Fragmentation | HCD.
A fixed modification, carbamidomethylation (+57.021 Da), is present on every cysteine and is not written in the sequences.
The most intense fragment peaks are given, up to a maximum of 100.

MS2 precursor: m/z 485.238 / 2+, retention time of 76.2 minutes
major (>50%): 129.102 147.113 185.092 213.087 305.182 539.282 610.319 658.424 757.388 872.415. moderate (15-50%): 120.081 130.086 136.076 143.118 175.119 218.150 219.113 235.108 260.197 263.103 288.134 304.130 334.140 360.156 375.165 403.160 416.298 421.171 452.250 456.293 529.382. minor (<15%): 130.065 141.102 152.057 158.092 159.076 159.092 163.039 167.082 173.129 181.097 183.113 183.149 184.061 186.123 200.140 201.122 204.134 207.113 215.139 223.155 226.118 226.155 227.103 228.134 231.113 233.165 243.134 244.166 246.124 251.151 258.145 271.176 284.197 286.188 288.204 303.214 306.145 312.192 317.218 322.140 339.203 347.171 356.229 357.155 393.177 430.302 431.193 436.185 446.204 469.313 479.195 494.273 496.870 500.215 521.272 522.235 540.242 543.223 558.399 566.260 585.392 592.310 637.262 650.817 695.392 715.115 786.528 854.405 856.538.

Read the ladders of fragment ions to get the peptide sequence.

Precursor at m/z 485.238 and 2+, hence neutral mass 968.461 Da.

y-ion series, C-terminus onward, starting at 19.018 (water plus a proton):
y1 147.113: +128.095 = K
y2 218.150: +71.037 = A
y3 305.182: +87.032 = S
y4 452.250: +147.068 = F
y5 539.282: +87.032 = S
y6 610.319: +71.037 = A
y7 757.388: +147.069 = F
y8 872.415: +115.027 = D
Spacing between the final y ion and MH+: 97.05 = P

b ladder, read from the N-terminal end, beginning with a proton (1.007):
b2 213.087: +212.080 = a gap, perhaps D + P
b3 360.156: +147.069 = F
b4 431.193: +71.037 = A

The peptide matched here is PDFASFSAK; its mass is calculated as 968.460 Da.

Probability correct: 99%
Matched peaks: immonium F 120.081; y1-H2O 129.102; y1-NH3 130.086; y1 147.113; internal AS 159.076; a2 185.092; y2-H2O 200.140; y2-NH3 201.122; internal SF-CO 207.113; b2 213.087; y2 218.150; internal FA 219.113; internal SF 235.108; internal DF 263.103; internal FAS-H2O 288.134; internal SFS-H2O 304.130; y3 305.182; internal FAS 306.145; internal SFS 322.140; internal DFA 334.140; b3 360.156; internal ASFS 393.177; internal DFAS 421.171; b4 431.193; y4 452.250; b5-H2O 500.215; y5-H2O 521.272; y5 539.282; y6-H2O 592.310; y6 610.319; y7 757.388; y8-H2O 854.405; y8 872.415